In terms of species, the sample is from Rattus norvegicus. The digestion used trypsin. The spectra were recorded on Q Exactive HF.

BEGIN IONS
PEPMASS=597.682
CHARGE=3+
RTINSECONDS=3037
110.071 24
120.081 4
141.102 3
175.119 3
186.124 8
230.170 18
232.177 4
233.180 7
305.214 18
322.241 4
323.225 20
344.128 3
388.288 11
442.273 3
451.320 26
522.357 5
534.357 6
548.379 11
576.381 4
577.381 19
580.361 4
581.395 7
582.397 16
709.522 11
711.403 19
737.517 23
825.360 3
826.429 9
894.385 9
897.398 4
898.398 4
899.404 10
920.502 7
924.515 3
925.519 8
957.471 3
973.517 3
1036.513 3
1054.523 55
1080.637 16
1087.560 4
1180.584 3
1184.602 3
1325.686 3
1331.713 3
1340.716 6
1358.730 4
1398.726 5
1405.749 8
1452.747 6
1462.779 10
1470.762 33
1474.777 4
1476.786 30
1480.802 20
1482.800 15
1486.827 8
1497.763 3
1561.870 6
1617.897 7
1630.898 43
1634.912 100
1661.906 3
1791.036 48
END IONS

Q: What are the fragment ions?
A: y1 +K[TMTpro] at 451.32, y2 +E at 580.36, y3 +M at 711.40, y4 +D at 826.43, y5 +M at 957.47, y6 +P at 1054.52, b1 +[TMTpro]-K[TMTpro] at 737.52, b4 +PMD at 1080.64, b6 +ME at 1340.72, y6-H2O at 1036.51, a1 at 709.52, precursor at 1791.04, int PMD at 344.13, cleaved tag at 305.21

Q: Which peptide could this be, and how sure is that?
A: [TMTpro]-K[TMTpro]PMDMEK[TMTpro]
Conf.: 0.99
Also possible: -

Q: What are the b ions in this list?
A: b1, b4 and b6.

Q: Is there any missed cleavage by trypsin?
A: No missed sites.

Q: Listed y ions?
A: y1, y2, y3, y4, y5 and y6.